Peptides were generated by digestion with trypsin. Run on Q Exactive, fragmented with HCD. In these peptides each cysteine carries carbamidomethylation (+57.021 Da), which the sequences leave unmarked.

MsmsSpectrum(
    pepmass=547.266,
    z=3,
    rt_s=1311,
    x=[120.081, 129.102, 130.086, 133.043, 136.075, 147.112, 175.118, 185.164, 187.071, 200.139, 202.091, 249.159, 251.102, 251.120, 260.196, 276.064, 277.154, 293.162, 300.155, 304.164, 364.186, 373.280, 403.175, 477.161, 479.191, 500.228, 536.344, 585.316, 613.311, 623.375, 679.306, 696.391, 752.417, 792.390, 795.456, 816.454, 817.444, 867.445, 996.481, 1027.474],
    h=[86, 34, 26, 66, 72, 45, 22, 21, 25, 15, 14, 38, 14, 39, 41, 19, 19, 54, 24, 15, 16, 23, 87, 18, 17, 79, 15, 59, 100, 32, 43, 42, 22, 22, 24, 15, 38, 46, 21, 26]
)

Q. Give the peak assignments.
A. 129.102 y1-18 | 130.086 y1-17 | 133.043 immonium C(cam) | 136.075 immonium Y | 147.112 y1 | 202.091 b3^2 | 249.159 int. YL-28 | 251.102 int. SY | 260.196 y2 | 276.064 int. CD | 277.154 int. YL | 364.186 int. SYL | 373.280 y3 | 403.175 b3 | 500.228 b4 | 536.344 y4 | 585.316 a5 | 613.311 b5 | 623.375 y5 | 752.417 y6 | 867.445 y7 | 1027.474 y8

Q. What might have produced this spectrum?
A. MRDPLCDESYLLK
Conf.: 0.99

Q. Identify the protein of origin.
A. DUF1911 domain-containing protein (Cthe_2018, A3DH01, Acetivibrio thermocellus), residues 1 to 13.

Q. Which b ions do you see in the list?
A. b3, b4 and b5.